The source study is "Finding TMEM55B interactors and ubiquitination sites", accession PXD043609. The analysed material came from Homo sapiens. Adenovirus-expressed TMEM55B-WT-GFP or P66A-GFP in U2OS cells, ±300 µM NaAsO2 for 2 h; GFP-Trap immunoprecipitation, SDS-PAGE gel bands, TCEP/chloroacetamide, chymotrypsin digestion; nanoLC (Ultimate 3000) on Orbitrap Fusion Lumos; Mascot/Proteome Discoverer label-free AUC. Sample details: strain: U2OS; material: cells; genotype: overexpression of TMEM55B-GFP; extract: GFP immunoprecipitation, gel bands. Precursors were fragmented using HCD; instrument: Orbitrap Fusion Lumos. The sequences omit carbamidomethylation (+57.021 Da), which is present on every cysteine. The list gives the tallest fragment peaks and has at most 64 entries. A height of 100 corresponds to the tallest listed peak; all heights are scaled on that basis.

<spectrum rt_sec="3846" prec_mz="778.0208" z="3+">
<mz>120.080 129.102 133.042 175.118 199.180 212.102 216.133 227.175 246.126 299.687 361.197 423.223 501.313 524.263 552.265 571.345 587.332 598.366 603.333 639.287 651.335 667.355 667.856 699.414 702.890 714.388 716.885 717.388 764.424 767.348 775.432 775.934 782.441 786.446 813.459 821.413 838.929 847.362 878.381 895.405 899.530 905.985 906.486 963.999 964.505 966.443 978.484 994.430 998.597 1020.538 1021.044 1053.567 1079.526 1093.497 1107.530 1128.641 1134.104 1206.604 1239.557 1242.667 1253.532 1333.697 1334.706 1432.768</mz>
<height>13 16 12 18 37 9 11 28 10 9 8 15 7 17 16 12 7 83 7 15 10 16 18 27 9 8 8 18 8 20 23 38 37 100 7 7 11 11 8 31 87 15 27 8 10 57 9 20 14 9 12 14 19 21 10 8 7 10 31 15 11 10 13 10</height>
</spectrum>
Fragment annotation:
ion	m/z
y1 +R	175.12
y2 +W	361.20
y3 +Y	524.26
y4 +D	639.29
y5 +Q	767.35
y6 +Q	895.41
y7 +A	966.44
y8 +I	1079.53
y9 +C	1239.56
b7	847.36
b8 +F	994.43
b9 +V	1093.50
b10 +C	1253.53
y6-NH3	878.38
F immonium	120.08
C(cam) immonium	133.04
Rank 1: TKVDDCQFVCIAQQDYWR
Certainty: very strong
Elemental formula: C101H150N28O32S2
Theoretical neutral mass: 2331.0412 Da
Intensity explained: 26%
From protein: Rap guanine nucleotide exchange factor 6 (RAPGEF6, Q8TEU7)
Protein positions: 361-378
Observed mass: 2331.041 Da